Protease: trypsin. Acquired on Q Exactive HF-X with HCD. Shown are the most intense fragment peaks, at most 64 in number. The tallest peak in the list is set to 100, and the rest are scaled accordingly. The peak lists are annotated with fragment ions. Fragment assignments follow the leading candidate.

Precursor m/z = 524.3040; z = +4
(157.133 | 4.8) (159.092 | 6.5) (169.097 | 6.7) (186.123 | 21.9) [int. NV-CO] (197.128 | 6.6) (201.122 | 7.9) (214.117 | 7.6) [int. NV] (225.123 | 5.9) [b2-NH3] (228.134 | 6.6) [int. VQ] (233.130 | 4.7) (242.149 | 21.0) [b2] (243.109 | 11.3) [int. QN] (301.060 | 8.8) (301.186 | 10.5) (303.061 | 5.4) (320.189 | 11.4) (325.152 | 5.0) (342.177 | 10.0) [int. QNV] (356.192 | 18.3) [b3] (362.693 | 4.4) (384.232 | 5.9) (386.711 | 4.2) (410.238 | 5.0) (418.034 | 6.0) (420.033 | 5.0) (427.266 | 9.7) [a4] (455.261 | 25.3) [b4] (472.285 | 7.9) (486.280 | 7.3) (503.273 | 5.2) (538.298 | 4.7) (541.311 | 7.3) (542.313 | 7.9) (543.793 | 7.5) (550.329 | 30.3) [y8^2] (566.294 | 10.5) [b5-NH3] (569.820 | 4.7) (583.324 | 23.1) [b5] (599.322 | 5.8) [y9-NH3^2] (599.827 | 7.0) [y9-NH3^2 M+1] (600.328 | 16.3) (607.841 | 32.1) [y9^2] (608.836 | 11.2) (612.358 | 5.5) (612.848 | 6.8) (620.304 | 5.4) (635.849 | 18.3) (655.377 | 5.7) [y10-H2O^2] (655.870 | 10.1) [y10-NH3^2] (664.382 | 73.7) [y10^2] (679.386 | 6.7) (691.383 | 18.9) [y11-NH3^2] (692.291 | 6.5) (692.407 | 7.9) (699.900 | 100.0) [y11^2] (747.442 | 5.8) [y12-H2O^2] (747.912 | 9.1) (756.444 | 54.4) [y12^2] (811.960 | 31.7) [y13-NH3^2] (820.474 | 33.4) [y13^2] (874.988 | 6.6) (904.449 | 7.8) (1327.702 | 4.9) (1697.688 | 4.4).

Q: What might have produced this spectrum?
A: LQNVQIALDYLRHRQVK
Certainty: secure

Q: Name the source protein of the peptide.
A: Plectin (Plec, Q9QXS1), residues 248 to 264.

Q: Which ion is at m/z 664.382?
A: The peak at m/z 664.382 is assigned to y10^2, which represents the last 10 residues (LDYLRHRQVK), charge 2+.